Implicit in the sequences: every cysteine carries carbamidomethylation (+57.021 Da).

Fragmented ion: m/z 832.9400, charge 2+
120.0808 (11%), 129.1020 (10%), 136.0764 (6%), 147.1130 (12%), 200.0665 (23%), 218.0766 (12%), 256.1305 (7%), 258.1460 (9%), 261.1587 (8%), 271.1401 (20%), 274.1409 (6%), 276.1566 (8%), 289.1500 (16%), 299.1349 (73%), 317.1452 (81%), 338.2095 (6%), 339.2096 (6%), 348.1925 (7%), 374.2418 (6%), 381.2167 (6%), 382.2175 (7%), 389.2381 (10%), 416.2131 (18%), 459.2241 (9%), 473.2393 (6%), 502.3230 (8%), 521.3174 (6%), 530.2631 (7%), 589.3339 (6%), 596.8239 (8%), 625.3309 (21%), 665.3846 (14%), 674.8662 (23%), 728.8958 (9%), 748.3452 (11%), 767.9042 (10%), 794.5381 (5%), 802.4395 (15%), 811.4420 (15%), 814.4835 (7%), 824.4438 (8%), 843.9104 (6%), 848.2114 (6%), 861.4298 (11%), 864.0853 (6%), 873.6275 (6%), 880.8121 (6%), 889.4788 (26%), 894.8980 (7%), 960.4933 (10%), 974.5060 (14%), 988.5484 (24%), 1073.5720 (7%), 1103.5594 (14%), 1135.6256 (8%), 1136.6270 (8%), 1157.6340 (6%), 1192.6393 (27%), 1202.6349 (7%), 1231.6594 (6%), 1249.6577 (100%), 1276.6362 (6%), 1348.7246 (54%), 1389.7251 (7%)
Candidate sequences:
#1 (carb)-SSVVGGFVSHYLLEK - almost certain, 99%
Modified residues: carbamylation on the N-terminus | Molecular formula: C76H117N19O23 | Mass error: +5.1 ppm | From protein: Unconventional myosin-VI (MYO6, Q9UM54) | Residues: 218-232 | Measured neutral mass: 1663.865 Da | Stretches of unproven order: none
Fragment ions: y1 at 147.11 | y2 at 276.16 | y3 at 389.24 | y4 at 502.32 | y5 at 665.38 | y6 at 802.44 | y7 at 889.48 | y8 at 988.55 | y9 at 1135.63 | y10 at 1192.64 | y10++ at 596.82 | y11 at 1249.66 | y11++ at 625.33 | y12 at 1348.72 | y12++ at 674.87 | y14++ at 767.90 | b2 at 218.08 | b3 at 317.15 | b4 at 416.21 | b5 at 473.24 | b6 at 530.26 | b12 at 1276.64 | b13 at 1389.73 | y1-H2O at 129.10 | y2-H2O at 258.15 | y11-H2O at 1231.66 | b2-H2O at 200.07 | b3-H2O at 299.13 | a3 at 289.15 | imm. F at 120.08 | imm. Y at 136.08 | y9 13C at 1136.63

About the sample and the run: Sampled organism(s): Homo sapiens. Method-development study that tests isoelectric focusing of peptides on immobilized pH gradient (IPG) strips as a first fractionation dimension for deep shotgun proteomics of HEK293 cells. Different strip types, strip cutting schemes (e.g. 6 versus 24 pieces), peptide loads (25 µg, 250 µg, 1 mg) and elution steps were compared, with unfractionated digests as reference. Sample details: run type: fraction series; strain: HEK293; material: cells; fraction: 12. The proteins were cleaved with trypsin. Frag. method: HCD.